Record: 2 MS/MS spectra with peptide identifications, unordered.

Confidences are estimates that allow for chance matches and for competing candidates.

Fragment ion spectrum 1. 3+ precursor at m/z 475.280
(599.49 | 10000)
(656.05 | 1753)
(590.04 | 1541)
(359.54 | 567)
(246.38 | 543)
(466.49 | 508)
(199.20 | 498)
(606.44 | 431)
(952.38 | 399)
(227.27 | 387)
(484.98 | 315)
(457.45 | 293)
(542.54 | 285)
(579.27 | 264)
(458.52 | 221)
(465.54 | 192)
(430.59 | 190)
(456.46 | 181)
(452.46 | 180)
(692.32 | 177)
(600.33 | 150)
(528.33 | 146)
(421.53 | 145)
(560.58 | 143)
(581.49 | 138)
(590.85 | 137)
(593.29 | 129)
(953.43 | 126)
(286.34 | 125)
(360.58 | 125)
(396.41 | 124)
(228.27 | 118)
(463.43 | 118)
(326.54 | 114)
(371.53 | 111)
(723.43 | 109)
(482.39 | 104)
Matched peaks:
- 246.38: y2+ +VK
- 484.98: y9++
- 599.49: y11++ +DN
- 656.05: y12++ +L
- 227.27: b2+ +IL
- 590.04: b11++
- 457.45: y4-NH3+
- 199.20: a2+
Putative peptide: ILDNGAIRPLDVK
Probability correct: 90%
Share of listed intensity explained: 73% | Measured neutral mass: 1422.818 Da

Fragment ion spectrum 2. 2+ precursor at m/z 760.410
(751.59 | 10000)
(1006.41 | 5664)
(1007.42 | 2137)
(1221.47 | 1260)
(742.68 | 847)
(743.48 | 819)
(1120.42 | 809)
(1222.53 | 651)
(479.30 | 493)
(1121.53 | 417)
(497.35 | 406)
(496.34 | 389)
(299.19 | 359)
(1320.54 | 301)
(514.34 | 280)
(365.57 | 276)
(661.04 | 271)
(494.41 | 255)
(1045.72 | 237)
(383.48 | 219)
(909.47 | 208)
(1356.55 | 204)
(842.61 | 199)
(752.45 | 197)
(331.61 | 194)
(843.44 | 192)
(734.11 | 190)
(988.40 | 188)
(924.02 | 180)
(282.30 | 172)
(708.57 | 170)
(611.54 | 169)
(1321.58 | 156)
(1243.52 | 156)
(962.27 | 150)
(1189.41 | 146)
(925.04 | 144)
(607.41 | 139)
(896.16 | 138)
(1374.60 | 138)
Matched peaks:
- 494.41: y4+
- 607.41: y5+ +L
- 909.47: y8+ +SNT
- 1006.41: y9+ +P
- 1120.42: y10+ +N
- 1221.47: y11+ +T
- 1320.54: y12+ +V
- 661.04: y12++
- 299.19: b3+ +QAV
- 514.34: b5+ +TN
- 496.34: b5-H2O+
- 497.35: b5-NH3+
- 1356.55: b13-NH3+
- 751.59: p-H2O++
- 1007.42: y9+ M+1
- 1121.53: y10+ M+1
- 1222.53: y11+ M+1
- 1321.58: y12+ M+1
Putative peptide: QAVTNPSNTLYAIK
Probability correct: 99%
Share of listed intensity explained: 81% | Measured neutral mass: 1518.805 Da

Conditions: Proteins were proteolysed with trypsin. Recorded on LTQ Orbitrap Velos. Low-resolution MS/MS; allow 0.5 m/z on fragment masses.